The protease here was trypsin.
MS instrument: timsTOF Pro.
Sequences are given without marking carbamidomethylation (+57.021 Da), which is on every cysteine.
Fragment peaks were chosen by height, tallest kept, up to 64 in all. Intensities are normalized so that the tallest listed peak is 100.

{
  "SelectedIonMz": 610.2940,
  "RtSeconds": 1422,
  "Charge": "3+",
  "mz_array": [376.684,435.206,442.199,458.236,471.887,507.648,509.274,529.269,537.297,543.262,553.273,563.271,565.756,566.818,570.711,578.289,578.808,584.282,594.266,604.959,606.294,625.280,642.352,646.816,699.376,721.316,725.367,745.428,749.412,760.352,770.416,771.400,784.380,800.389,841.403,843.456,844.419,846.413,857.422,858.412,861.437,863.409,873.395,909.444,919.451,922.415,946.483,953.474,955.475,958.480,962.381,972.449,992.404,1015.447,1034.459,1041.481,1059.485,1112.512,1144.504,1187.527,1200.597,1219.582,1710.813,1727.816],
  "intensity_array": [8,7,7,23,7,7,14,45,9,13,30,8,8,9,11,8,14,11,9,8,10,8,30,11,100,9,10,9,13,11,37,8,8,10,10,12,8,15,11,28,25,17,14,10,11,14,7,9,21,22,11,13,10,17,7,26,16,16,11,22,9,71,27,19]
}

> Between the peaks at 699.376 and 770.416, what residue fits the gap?
The gap equals 71.040 and corresponds to alanine (A), which has a residue mass of 71.037.

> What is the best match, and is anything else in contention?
{"TGGLAHSFSNSAGLASHSK": "confident"}

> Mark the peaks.
* 458.24 = y4
* 529.27 = y5
* 565.76 = b12^2
* 594.27 = b13^2
* 606.29 = b7-H2O
* 642.35 = y6
* 646.82 = y13^2
* 699.38 = y7
* 770.42 = y8
* 858.41 = b9
* 953.47 = y10-H2O
* 972.45 = b10
* 1041.48 = b11-H2O
* 1059.49 = b11
* 1112.51 = b12-H2O
* 1187.53 = b13
* 1710.81 = y18-NH3
* 1727.82 = y18